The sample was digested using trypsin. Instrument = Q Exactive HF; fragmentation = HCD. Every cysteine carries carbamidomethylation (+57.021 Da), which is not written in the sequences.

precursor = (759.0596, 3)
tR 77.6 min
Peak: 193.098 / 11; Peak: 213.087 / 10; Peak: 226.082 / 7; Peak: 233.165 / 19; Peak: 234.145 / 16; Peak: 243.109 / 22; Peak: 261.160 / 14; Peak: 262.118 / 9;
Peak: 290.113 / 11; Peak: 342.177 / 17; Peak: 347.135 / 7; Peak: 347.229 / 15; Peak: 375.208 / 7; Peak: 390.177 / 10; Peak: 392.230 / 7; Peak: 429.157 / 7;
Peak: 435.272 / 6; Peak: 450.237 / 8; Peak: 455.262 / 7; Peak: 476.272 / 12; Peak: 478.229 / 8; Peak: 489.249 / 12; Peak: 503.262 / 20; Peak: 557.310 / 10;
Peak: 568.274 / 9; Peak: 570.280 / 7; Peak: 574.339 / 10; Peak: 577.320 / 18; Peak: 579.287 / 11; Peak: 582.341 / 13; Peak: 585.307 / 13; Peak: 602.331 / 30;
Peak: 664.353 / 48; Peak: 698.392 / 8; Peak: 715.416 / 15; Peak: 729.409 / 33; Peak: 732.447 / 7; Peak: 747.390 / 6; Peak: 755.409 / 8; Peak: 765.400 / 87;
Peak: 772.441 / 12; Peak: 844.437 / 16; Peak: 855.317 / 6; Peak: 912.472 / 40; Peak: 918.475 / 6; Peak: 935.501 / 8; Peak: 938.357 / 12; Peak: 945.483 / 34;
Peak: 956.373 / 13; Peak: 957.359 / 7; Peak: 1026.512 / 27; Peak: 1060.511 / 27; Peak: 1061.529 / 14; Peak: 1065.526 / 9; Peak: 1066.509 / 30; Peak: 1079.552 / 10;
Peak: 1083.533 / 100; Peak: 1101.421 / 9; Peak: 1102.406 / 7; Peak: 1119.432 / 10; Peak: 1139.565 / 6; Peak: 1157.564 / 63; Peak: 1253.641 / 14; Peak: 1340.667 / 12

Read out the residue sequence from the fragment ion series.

Converting the precursor at m/z 759.0596 (3+) to neutral mass gives 2274.157 Da.

Series: y; read from: C-terminus; start: water plus a proton (19.018):
y2 234.145: +215.127 = possibly K + S (order not shown)
y3 347.229: +113.084 = L/I
y4 476.272: +129.043 = E
y5 577.320: +101.048 = T
y6 664.353: +87.033 = S
y7 765.400: +101.047 = T
y8 912.472: +147.072 = F
y9 1026.512: +114.040 = N
y10 1083.533: +57.021 = G
y12 1253.641: +170.108 = possibly A + V, or G + L/I (order not shown)
y13 1340.667: +87.026 = S
Last y -> MH+ (whole peptide): 934.50 = a stretch that the mass alone does not identify

b ladder from the N-terminus, baseline proton = 1.007:
b2 261.160: +260.153 = possibly F + L/I (order not shown)
b4 503.262: +242.102 = possibly N + Q (order not shown)
b5 602.331: +99.069 = V
b6 715.416: +113.085 = L/I
b7 772.441: +57.025 = G
b8 935.501: +163.060 = Y
b10 1079.552: +144.051 = possibly G + S (order not shown)

Across the two ladders, b 1079.552 to the complement of y 1253.641: 57.02 = G
Across the two ladders, b 1079.552 to the complement of y 1083.533: 113.09 = L/I

That gives [260.153][242.102]VLGYSGLGNFTSTEL[215.127]; these steps do not settle the rest. L is written for L/I.

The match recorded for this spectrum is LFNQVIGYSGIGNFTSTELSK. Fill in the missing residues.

LF accounts for the 260.153 gap (calc. 260.152).
NQ accounts for the 242.102 gap (calc. 242.102).
SK accounts for the 215.127 gap (calc. 215.127).
The whole peptide comes to 2274.153 Da, against 2274.157 measured.

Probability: 99%
Peak identities: 233.165 [a2], 234.145 [y2], 243.109 [int. NQ], 261.160 [b2], 262.118 [int. FN], 342.177 [int. NQV], 347.229 [y3], 390.177 [int. FNQ], 455.262 [int. NQVI], 476.272 [y4], 489.249 [int. FNQV], 503.262 [b4], 574.339 [a5], 577.320 [y5], 585.307 [b5-17], 602.331 [b5], 664.353 [y6], 698.392 [b6-17], 715.416 [b6], 747.390 [y7-18], 755.409 [b7-17], 765.400 [y7], 772.441 [b7], 912.472 [y8], 918.475 [b8-17], 935.501 [b8], 1026.512 [y9], 1065.526 [y10-18], 1066.509 [y10-17], 1079.552 [b10], 1083.533 [y10], 1253.641 [y12], 1340.667 [y13]
Probably mixed in: TDGSAGHNDTYPDTDFFLFR, 3+, precursor 759.33. Ions: 435.272 [y3], 582.341 [y4], 729.409 [y5], 844.437 [y6], 945.483 [y7], 956.373 [b10], 1060.511 [y8], 1119.432 [b11], 1157.564 [y9]